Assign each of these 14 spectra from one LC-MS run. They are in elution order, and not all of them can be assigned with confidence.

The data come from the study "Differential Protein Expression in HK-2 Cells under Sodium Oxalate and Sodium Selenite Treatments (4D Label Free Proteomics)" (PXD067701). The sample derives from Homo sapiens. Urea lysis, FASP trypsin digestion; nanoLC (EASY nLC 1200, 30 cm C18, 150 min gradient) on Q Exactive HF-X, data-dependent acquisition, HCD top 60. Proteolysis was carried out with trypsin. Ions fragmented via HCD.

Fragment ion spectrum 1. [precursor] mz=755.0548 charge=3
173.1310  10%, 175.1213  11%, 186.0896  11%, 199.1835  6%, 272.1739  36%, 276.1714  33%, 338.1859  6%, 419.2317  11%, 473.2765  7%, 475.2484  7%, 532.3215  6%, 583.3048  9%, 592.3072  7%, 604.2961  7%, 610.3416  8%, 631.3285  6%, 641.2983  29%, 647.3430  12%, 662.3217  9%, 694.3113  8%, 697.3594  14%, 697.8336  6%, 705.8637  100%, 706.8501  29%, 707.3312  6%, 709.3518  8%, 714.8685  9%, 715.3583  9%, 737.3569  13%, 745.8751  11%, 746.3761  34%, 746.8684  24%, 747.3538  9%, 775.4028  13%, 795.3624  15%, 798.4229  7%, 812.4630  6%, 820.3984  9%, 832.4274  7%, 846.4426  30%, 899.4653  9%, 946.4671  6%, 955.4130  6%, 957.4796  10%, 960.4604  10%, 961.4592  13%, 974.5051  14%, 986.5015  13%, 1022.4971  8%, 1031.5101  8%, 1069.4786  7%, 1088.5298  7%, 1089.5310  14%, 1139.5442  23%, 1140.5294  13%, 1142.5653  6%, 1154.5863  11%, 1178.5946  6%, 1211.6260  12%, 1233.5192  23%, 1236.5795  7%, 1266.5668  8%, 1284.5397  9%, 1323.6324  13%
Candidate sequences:
1. KSEKPLEN(deam)GTGFQAQDISGQK [85%]
Chemical formula: C96H155N27O36; Cleavages seen: 10 of 20; Organism: Homo sapiens; Residues whose order the peaks leave open: K1-K4, P5-E7, N8-T10, S18-K21
Peak assignments: 419.2317 is y4 | 532.3215 is y5 | 647.3430 is y6 | 775.4028 is y7 | 846.4426 is y8 | 974.5051 is y9 | 1178.5946 is y11 | 473.2765 is b4 | 812.4630 is b7 | 1142.5653 is b11 | 709.3518 is b13²⁺ | 957.4796 is y9-NH3 | 631.3285 is y12-H2O²⁺

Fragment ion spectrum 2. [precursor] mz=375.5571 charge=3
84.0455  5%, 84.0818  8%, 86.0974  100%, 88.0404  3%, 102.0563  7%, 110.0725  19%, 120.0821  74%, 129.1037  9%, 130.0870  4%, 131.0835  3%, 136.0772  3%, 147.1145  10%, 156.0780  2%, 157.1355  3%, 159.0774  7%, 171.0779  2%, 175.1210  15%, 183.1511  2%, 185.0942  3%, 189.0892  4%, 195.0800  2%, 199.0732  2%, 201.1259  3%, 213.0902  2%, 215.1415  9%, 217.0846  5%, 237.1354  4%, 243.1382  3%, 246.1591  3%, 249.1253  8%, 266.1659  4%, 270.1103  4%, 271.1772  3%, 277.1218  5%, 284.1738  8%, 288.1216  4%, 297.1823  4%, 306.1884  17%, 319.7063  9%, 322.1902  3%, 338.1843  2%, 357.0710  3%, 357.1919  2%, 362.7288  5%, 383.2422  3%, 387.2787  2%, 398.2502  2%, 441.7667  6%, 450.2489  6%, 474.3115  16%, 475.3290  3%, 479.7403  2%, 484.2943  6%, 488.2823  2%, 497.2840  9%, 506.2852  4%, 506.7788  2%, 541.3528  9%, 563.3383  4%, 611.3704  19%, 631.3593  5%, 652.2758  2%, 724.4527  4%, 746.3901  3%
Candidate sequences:
1. IESAIHSVLR [99%]
Chemical formula: C49H85N15O15; Cleavages seen: 8 of 9; Organism: Homo sapiens; Residues whose order the peaks leave open: V8-L9
Peak assignments: 175.1210 is y1 | 387.2787 is y3 | 474.3115 is y4 | 611.3704 is y5 | 306.1884 is y5²⁺ | 724.4527 is y6 | 362.7288 is y6²⁺ | 398.2502 is y7²⁺ | 441.7667 is y8²⁺ | 506.2852 is y9²⁺ | 243.1382 is b2 | 271.1772 is y2-NH3 | 297.1823 is y5-H2O²⁺ | 497.2840 is y9-H2O²⁺ | 215.1415 is a2 | 131.0835 is int SA-CO | 159.0774 is int SA | 189.0892 is int ES-CO | 199.0732 is int ES-H2O | 217.0846 is int ES | 270.1103 is int ESA-H2O | 288.1216 is int ESA | 322.1902 is int AIH | 338.1843 is int IHS | 84.0455 is immonium E-H2O | 86.0974 is immonium L/I | 102.0563 is immonium E | 110.0725 is immonium H

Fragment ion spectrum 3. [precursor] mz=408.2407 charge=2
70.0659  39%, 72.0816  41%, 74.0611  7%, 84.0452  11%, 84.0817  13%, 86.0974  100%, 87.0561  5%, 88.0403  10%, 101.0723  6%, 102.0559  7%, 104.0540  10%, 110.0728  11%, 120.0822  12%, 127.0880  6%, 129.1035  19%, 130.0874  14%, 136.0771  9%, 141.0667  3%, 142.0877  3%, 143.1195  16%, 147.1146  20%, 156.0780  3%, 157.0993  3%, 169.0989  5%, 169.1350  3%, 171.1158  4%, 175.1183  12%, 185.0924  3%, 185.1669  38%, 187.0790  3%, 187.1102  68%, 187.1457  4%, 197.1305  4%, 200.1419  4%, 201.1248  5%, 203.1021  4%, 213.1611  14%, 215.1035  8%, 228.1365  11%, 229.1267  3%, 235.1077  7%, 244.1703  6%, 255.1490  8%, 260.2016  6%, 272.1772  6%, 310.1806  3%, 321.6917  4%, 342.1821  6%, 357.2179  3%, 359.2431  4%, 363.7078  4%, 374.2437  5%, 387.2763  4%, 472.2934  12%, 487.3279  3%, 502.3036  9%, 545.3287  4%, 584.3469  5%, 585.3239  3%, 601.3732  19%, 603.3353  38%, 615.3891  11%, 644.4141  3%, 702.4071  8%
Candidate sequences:
1. DVNLNLK [98%]
Chemical formula: C35H62N10O12; Cleavages seen: 5 of 6; Organism: Homo sapiens; Residues whose order the peaks leave open: D1-V2
Peak assignments: 147.1146 is y1 | 260.2016 is y2 | 374.2437 is y3 | 487.3279 is y4 | 244.1703 is y4²⁺ | 601.3732 is y5 | 215.1035 is b2 | 129.1035 is y1-H2O | 130.0874 is y1-NH3 | 357.2179 is y3-NH3 | 584.3469 is y5-NH3 | 88.0403 is a1 | 187.1102 is a2 | 200.1419 is int NL-CO | 228.1365 is int NL | 342.1821 is int NLN | 72.0816 is immonium V | 84.0817 is immonium K-NH3 | 86.0974 is immonium L/I | 87.0561 is immonium N

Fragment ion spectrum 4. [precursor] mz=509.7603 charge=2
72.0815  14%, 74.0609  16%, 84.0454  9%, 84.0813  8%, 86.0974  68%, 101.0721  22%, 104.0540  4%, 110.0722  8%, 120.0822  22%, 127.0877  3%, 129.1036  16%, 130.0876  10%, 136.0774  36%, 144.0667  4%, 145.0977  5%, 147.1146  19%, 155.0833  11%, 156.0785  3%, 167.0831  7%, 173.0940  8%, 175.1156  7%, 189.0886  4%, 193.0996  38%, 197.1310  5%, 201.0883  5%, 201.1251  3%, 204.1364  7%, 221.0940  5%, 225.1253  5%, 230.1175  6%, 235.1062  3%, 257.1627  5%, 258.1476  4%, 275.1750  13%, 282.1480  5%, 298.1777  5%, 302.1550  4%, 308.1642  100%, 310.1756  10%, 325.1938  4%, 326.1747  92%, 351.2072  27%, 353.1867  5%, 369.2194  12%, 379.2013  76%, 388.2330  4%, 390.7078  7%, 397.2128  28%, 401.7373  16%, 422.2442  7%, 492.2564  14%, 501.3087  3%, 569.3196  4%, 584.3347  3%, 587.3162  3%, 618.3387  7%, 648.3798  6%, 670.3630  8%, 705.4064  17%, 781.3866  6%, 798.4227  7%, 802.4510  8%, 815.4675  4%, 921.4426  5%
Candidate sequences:
1. GYQTFFAGK [98%]
Chemical formula: C49H67N11O13; Cleavages seen: 7 of 8; Organism: Homo sapiens; Residues whose order the peaks leave open: G1-Y2
Peak assignments: 147.1146 is y1 | 204.1364 is y2 | 275.1750 is y3 | 422.2442 is y4 | 569.3196 is y5 | 670.3630 is y6 | 798.4227 is y7 | 221.0940 is b2 | 129.1036 is y1-H2O | 130.0876 is y1-NH3 | 257.1627 is y3-H2O | 258.1476 is y3-NH3 | 390.7078 is y7-H2O²⁺ | 193.0996 is a2 | 74.0609 is immonium T | 84.0454 is immonium Q-NH3 | 84.0813 is immonium K-NH3 | 101.0721 is immonium Q | 120.0822 is immonium F | 136.0774 is immonium Y

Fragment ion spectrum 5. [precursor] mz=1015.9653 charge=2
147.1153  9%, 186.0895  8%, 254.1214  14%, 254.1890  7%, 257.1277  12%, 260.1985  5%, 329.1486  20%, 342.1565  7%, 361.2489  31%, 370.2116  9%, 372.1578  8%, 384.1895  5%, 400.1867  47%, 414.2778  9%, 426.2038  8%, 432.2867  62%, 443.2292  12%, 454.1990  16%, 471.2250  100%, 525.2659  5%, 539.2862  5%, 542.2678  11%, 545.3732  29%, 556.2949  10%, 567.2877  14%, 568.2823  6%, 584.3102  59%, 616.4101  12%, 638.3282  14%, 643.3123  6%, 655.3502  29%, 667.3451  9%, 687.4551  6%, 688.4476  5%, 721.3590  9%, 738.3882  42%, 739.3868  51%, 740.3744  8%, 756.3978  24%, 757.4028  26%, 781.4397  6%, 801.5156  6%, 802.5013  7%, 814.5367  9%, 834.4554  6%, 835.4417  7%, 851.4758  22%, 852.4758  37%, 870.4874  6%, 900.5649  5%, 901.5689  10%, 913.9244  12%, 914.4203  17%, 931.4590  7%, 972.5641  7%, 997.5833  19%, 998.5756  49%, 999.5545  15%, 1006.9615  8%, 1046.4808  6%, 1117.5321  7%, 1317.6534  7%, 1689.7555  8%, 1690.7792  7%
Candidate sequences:
1. FGHGAEDSLADQAANEWGR [40%]
Peak assignments: 1046.4808 is y9 | 1689.7555 is y16 | 913.9244 is y17²⁺ | 342.1565 is b3 | 914.4203 is y8-NH3 | 1006.9615 is prec-H2O²⁺

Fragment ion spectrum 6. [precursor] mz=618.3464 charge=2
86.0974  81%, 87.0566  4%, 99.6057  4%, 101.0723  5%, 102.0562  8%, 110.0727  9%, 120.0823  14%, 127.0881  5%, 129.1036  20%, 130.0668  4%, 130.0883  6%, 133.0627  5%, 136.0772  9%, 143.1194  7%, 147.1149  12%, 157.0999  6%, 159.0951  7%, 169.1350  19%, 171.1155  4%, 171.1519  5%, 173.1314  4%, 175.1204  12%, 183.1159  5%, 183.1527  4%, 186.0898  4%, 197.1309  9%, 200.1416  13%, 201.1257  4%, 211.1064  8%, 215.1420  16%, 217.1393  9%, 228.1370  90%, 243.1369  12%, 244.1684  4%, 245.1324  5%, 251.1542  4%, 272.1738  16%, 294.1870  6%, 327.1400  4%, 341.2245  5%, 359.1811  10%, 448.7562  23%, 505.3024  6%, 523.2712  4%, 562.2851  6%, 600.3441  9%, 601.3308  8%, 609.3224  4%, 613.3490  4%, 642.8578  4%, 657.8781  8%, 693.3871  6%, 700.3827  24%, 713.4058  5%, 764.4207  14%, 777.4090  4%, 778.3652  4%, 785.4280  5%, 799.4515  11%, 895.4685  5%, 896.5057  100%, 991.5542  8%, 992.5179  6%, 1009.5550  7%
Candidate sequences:
1. LMNIAGTTLSSK [70%]
Peak assignments: 147.1149 is y1 | 693.3871 is y7 | 764.4207 is y8 | 991.5542 is y10 | 245.1324 is b2 | 359.1811 is b3 | 129.1036 is y1-H2O | 130.0883 is y1-NH3 | 217.1393 is a2 | 86.0974 is immonium L/I | 87.0566 is immonium N

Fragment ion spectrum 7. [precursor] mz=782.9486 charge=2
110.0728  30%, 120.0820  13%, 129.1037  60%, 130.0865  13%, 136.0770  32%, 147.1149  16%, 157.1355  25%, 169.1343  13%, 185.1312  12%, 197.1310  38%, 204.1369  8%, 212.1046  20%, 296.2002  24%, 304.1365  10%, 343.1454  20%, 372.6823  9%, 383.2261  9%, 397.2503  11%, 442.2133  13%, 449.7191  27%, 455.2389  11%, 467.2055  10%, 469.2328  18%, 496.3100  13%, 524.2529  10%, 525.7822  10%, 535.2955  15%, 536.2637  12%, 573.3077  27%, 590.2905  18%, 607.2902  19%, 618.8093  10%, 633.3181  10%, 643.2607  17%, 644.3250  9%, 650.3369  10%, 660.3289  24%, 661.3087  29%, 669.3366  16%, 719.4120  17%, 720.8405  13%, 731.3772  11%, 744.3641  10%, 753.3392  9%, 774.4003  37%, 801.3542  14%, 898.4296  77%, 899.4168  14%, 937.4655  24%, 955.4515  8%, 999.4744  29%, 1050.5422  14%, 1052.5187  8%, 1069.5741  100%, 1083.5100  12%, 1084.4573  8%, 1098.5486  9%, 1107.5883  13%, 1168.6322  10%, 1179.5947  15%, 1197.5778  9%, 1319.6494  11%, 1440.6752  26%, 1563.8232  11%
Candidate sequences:
1. LSPVVPQISAPQSNK [85%]
Chemical formula: C69H117N19O22; Cleavages seen: 5 of 14; Organism: Homo sapiens; Residues whose order the peaks leave open: L1-V4, P6-I8, S9-A10, P11-N14
Peak assignments: 147.1149 is y1 | 573.3077 is y5 | 731.3772 is y7 | 1069.5741 is y10 | 535.2955 is y10²⁺ | 1168.6322 is y11 | 397.2503 is b4 | 496.3100 is b5 | 129.1037 is y1-H2O | 130.0865 is y1-NH3

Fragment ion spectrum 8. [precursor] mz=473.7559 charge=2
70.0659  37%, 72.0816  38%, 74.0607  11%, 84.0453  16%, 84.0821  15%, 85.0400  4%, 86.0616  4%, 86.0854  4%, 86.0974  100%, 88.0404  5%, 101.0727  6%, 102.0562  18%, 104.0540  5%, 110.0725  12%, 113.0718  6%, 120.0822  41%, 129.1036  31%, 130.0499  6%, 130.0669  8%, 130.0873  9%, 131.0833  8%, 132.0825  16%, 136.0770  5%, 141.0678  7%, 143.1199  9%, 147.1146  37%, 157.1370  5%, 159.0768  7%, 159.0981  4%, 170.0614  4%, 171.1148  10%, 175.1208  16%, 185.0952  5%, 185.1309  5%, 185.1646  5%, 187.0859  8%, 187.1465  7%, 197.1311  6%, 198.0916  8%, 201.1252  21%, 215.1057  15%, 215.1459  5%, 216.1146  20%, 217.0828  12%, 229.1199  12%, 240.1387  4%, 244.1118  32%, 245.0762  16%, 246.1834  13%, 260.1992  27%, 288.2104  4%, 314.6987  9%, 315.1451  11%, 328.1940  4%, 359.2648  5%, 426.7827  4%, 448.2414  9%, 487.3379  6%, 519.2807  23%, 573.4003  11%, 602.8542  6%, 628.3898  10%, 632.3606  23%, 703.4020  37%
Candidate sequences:
1. GWALALC(cam)R [98%]
Chemical formula: C42H67N13O10S; Cleavages seen: 5 of 7; Organism: Homo sapiens; Residues whose order the peaks leave open: G1-W2, L6-C7
Peak assignments: 175.1208 is y1 | 448.2414 is y3 | 519.2807 is y4 | 632.3606 is y5 | 703.4020 is y6 | 244.1118 is b2 | 315.1451 is b3 | 216.1146 is a2 | 86.0974 is immonium L/I

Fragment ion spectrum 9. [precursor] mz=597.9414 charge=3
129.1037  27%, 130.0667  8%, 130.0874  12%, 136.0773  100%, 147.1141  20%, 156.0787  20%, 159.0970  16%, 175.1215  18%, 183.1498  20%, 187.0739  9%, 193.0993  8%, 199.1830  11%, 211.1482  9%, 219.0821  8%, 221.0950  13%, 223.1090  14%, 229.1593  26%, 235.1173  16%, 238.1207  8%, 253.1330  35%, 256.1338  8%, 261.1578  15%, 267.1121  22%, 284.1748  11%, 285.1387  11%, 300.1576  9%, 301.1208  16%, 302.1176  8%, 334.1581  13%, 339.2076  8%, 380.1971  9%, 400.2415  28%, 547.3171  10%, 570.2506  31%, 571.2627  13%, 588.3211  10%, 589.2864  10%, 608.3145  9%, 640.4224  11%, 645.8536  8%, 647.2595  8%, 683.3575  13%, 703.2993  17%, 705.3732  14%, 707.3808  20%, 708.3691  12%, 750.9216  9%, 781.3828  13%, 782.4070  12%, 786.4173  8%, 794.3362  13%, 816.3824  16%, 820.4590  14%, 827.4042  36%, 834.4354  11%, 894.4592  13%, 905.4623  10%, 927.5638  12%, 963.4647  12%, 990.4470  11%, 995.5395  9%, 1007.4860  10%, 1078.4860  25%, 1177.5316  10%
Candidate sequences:
1. YGGSSYVDFLC(cam)C(cam)VHK [99%]
Chemical formula: C79H114N20O24S2; Cleavages seen: 8 of 14; Organism: Homo sapiens; Residues whose order the peaks leave open: Y1-G2, G3-Y6, C11-V13
Peak assignments: 147.1141 is y1 | 284.1748 is y2 | 703.2993 is y5 | 816.3824 is y6 | 963.4647 is y7 | 1078.4860 is y8 | 1177.5316 is y9 | 589.2864 is y9²⁺ | 221.0950 is b2 | 129.1037 is y1-H2O | 130.0874 is y1-NH3 | 193.0993 is a2 | 136.0773 is immonium Y

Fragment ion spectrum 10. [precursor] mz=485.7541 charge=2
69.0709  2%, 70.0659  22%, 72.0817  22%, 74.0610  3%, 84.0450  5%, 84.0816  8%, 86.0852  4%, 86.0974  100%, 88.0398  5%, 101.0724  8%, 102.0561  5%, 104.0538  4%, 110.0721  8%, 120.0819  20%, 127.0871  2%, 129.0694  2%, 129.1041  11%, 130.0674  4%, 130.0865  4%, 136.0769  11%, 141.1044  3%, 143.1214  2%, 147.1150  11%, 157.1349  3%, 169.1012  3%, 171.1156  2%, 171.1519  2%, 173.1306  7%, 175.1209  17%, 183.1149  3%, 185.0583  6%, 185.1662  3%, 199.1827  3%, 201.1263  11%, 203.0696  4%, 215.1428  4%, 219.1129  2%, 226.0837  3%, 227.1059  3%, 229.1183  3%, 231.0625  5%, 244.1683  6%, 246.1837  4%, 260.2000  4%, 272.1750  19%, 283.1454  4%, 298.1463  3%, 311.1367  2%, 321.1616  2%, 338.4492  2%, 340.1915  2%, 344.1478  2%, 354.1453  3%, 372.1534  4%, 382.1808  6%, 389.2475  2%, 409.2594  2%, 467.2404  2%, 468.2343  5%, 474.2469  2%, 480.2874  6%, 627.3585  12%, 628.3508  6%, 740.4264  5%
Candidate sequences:
1. DDIFAYVK [60%]
Peak assignments: 147.1150 is y1 | 246.1837 is y2 | 480.2874 is y4 | 627.3585 is y5 | 740.4264 is y6 | 231.0625 is b2 | 344.1478 is b3 | 129.1041 is y1-H2O | 130.0865 is y1-NH3 | 88.0398 is a1 | 203.0696 is a2 | 201.1263 is int DI-CO | 219.1129 is int FA | 229.1183 is int DI | 382.1808 is int FAY | 72.0817 is immonium V | 84.0816 is immonium K-NH3 | 86.0974 is immonium L/I | 120.0819 is immonium F | 136.0769 is immonium Y

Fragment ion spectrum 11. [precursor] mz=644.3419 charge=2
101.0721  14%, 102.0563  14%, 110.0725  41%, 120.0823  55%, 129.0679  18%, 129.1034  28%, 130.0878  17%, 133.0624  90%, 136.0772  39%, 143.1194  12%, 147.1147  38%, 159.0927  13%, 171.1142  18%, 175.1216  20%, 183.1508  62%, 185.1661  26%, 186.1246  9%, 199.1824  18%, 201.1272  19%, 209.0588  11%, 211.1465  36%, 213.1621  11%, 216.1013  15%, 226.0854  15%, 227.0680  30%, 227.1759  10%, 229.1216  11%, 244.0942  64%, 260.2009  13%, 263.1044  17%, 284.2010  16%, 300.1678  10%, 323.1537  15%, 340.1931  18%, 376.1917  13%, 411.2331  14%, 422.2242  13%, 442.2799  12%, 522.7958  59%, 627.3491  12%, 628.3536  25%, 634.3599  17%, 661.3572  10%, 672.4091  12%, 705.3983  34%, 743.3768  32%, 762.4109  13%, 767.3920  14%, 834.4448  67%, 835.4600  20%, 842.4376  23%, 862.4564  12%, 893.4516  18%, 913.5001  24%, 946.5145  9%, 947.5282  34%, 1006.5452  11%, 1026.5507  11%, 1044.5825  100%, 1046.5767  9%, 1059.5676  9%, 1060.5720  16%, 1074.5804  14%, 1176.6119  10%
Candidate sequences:
1. DQPLEASTWLK [99%]
Chemical formula: C58H90N14O19; Cleavages seen: 7 of 10; Organism: Homo sapiens; Residues whose order the peaks leave open: D1-Q2, S7-W9
Peak assignments: 147.1147 is y1 | 260.2009 is y2 | 634.3599 is y5 | 705.3983 is y6 | 834.4448 is y7 | 947.5282 is y8 | 1044.5825 is y9 | 522.7958 is y9²⁺ | 244.0942 is b2 | 129.1034 is y1-H2O | 130.0878 is y1-NH3 | 226.0854 is b2-H2O | 227.0680 is b2-NH3 | 216.1013 is a2 | 101.0721 is immonium Q | 102.0563 is immonium E | 159.0927 is immonium W

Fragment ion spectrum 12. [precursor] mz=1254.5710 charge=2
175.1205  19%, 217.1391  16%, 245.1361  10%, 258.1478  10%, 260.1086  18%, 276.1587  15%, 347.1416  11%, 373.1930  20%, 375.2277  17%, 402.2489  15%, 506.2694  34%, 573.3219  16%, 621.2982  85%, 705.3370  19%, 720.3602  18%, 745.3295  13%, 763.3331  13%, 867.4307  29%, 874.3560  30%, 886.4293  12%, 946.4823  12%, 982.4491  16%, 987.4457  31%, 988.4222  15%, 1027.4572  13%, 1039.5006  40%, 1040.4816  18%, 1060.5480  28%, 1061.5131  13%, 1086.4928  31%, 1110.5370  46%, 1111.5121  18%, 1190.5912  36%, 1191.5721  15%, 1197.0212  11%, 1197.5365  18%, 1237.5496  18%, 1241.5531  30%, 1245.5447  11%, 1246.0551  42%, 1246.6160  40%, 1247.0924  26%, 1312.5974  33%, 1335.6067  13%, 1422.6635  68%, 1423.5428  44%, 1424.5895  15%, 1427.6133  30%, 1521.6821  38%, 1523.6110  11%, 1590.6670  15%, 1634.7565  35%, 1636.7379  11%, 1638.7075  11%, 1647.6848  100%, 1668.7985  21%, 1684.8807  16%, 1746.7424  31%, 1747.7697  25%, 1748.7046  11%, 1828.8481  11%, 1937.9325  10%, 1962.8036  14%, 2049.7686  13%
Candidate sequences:
1. NGETYN(deam)GHLVSC(cam)DNWMNINLR [80%]
2. N(deam)GETYNGHLVSC(cam)DNWMNINLR [10%]
Localization is not certain.
Organism: Homo sapiens
Peak assignments (top candidate): 175.1205 is y1 | 402.2489 is y3 | 946.4823 is y7 | 1060.5480 is y8 | 1335.6067 is y10 | 1521.6821 is y12 | 1634.7565 is y13 | 886.4293 is y14²⁺ | 1828.8481 is y15 | 1197.5365 is y20²⁺ | 1086.4928 is b10 | 1748.7046 is b15 | 1245.5447 is prec-H2O²⁺ | 1246.0551 is prec-NH3²⁺

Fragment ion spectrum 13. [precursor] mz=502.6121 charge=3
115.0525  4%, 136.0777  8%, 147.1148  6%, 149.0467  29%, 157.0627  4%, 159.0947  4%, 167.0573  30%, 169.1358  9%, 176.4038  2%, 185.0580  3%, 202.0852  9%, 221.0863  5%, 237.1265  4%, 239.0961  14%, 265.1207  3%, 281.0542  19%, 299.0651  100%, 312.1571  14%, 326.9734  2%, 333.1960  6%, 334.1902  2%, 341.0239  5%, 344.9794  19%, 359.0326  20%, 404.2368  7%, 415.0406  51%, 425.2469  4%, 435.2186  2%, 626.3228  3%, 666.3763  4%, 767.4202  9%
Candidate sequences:
1. SNPVDILTYVAWK [90%]
Chemical formula: C71H108N16O20; Cleavages seen: 7 of 12; Residues whose order the peaks leave open: S1-N2, P3-I6, Y9-V10
Peak assignments: 147.1148 is y1 | 333.1960 is y2 | 404.2368 is y3 | 666.3763 is y5 | 767.4202 is y6 | 202.0852 is b2 | 626.3228 is b6 | 185.0580 is b2-NH3 | 136.0777 is immonium Y | 159.0947 is immonium W

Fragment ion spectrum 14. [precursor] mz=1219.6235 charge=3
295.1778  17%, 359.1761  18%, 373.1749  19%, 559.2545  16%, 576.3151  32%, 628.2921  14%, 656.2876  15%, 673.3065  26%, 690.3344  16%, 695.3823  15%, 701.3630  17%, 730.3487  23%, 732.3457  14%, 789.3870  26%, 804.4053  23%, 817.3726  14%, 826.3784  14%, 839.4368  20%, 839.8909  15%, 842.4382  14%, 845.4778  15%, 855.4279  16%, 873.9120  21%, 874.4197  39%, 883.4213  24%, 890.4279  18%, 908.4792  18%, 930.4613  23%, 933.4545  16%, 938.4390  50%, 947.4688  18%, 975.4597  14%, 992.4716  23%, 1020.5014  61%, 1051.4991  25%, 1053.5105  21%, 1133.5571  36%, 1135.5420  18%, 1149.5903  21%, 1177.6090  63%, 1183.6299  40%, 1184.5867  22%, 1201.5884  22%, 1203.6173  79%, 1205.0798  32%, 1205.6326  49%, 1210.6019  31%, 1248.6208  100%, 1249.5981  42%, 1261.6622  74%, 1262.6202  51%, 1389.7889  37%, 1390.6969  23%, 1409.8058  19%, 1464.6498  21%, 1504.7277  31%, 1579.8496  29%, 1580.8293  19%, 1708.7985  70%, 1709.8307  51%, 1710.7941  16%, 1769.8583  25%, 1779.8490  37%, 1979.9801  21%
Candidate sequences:
1. LSGDWNPLHIDPNFASLAGFDKPILHGLC(cam)TFGF [90%]
Chemical formula: C171H246N42O46S; Cleavages seen: 13 of 32; Organism: Homo sapiens; Residues whose order the peaks leave open: L1-D4, P7-L8, P12-N13, F14-A15, S16-D21, P23-I24, H26-F33
Peak assignments: 938.4390 is y8 | 1051.4991 is y9 | 1261.6622 is y11 | 695.3823 is y12²⁺ | 1979.9801 is y18 | 1262.6202 is y23²⁺ | 373.1749 is b4 | 559.2545 is b5 | 673.3065 is b6 | 883.4213 is b8 | 1020.5014 is b9 | 1133.5571 is b10 | 1248.6208 is b11 | 730.3487 is b13²⁺ | 873.9120 is b16-H2O²⁺ | 874.4197 is b16-NH3²⁺ | 930.4613 is b17-H2O²⁺ | 359.1761 is int PNF | 576.3151 is int PLHID